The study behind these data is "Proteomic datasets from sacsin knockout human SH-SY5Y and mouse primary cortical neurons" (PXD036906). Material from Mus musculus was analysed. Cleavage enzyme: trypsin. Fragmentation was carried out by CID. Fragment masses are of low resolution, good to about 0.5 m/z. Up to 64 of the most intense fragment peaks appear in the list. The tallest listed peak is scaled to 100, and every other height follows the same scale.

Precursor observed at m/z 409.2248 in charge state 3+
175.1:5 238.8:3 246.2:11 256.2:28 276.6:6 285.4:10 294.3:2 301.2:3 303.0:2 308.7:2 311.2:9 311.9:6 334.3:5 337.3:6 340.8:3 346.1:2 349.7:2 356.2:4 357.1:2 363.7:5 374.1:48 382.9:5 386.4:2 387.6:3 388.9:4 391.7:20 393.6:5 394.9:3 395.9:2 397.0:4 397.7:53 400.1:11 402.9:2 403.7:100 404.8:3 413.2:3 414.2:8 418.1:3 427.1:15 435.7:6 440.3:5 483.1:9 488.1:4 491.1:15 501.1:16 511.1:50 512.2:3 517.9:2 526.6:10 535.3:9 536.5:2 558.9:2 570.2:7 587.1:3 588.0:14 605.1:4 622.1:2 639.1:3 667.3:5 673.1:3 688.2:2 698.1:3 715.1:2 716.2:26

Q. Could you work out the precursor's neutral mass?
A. The m/z less the proton mass (1.00728), all multiplied by 3, is 1224.653 Da.

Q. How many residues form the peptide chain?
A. 10 residues long.

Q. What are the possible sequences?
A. (tmt)-GNSAGGLQHR [almost certain]

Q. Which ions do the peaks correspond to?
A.
mz,ion
175.1,y1
334.3,y6^2+
440.3,y3
526.6,b9^2+
535.3,y4-H2O
667.3,y6

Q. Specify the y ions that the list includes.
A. y1, y3 and y6.

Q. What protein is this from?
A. Receptor-type tyrosine-protein phosphatase delta (Ptprd, Q64487), residues 1089 to 1098.

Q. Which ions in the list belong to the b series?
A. b9.

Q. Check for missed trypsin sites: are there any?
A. Count: 0.